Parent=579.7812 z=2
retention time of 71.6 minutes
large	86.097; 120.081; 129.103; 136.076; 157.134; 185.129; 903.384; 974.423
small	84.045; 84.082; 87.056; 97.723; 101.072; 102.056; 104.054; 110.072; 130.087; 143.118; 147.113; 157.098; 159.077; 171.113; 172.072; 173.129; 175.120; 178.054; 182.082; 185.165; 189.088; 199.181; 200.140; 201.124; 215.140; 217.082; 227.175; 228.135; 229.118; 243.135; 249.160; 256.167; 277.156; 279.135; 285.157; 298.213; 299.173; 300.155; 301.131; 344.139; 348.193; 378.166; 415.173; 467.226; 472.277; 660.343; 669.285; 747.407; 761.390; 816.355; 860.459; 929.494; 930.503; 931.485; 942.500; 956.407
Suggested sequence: AIASFSDYER (0.99)
PTMs: none; Theoretical neutral mass: 1157.5353 Da; Precursor mass error: +10.8 ppm; Explained intensity: 57%; Backbone bonds with an ion: 6 of 9; Neutral mass: 1157.548 Da; Specificity: one end was not made by the enzyme; Stretches of unproven order: A1-I2, S6-D7, Y8-E9
Peaks accounted for: y1 (175.12), y3 (467.23), y5 (669.29), y6 (816.36), y7 (903.38), y8 (974.42), b2 (185.13), b3 (256.17), y8-H2O (956.41), a2 (157.13), int AS (159.08), immonium E-H2O (84.05), immonium L/I (86.10), immonium E (102.06), immonium F (120.08), immonium Y (136.08)

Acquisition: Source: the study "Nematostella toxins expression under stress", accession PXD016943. Sampled organism(s): Nematostella vectensis. The sample: material: whole polyps (3 females pooled); strain: North Carolina population; treatment: control (20 °C, normal conditions). The digestion used trypsin. Instrument and fragmentation method: Q Exactive, HCD.